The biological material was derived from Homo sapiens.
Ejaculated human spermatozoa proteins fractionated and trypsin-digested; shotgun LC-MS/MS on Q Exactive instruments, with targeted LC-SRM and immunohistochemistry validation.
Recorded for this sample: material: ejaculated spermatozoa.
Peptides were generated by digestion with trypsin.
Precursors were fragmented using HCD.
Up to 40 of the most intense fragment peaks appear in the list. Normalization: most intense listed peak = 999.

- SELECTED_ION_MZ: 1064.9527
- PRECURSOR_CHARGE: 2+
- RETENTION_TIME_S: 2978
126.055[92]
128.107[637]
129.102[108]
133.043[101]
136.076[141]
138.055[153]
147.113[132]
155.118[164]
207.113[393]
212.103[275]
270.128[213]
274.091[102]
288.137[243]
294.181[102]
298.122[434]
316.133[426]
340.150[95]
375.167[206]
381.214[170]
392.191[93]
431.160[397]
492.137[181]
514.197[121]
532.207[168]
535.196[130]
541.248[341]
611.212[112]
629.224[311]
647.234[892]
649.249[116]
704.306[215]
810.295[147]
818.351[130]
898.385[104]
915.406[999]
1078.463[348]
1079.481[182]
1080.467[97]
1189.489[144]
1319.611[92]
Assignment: [+42.0106]-IC[+57.0215]DTDYIQYPNYC[+57.0215]SFK - secure, 99%
Mods: acetylation on the N-terminus, carbamidomethylation on C2 and carbamidomethylation on C13
Chemical formula: C95H133N21O31S2
Theoretical neutral mass: 2127.8918 Da
Precursor mass error: -0.4 ppm
Intensity explained: 81%
Backbone bonds with an ion: 13 of 15
Protein match: Acrosin-binding protein (ACRBP, Q8NEB7)
Protein's organism: Homo sapiens
Measured neutral mass: 2127.891 Da
Stretches of unproven order: I1-C2, I7-Q8
Interpreted peaks:
a(1): 128.11
y(1)-H2O: 129.10
C(cam) immonium: 133.04
Y immonium: 136.08
y(1): 147.11
internal PN: 212.10
a(2): 288.14
y(2): 294.18
b(2)-H2O: 298.12
b(2): 316.13
internal YPN: 375.17
y(3): 381.21
b(3): 431.16
internal C[+57.0215]DTD: 492.14
b(4)-H2O: 514.20
b(4): 532.21
internal PNYC[+57.0215]: 535.20
y(4): 541.25
b(5)-H2O: 629.22
b(5): 647.23
y(5): 704.31
b(6): 810.30
y(6): 818.35
y(7)-NH3: 898.39
y(7): 915.41
y(8): 1078.46
y(9)-NH3: 1189.49
y(10): 1319.61